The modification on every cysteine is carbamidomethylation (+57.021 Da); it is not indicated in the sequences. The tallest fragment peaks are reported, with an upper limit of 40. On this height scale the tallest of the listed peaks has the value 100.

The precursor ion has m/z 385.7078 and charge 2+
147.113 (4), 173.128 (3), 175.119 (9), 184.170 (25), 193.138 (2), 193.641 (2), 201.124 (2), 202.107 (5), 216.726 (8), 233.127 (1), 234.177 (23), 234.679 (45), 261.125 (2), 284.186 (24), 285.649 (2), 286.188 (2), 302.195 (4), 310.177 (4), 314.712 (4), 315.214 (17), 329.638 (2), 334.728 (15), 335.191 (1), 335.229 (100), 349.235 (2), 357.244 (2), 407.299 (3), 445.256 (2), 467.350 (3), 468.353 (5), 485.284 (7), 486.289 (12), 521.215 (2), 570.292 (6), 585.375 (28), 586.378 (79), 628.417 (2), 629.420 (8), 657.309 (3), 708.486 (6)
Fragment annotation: y1 147.113, y5 570.292, y5^2 285.649, b2 201.124, a2 173.128
Suggested sequence: SLPDPNK
ID confidence: 65%
Other possibilities: -
Neutral mass: 769.401 Da

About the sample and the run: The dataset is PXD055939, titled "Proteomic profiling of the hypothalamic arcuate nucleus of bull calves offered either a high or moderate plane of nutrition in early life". Organism of origin: Bos taurus. Conditions of this sample: material: hypothalamic arcuate nucleus. The digestion used trypsin. The measurements used Q Exactive HF as the mass spectrometer and HCD for fragmentation.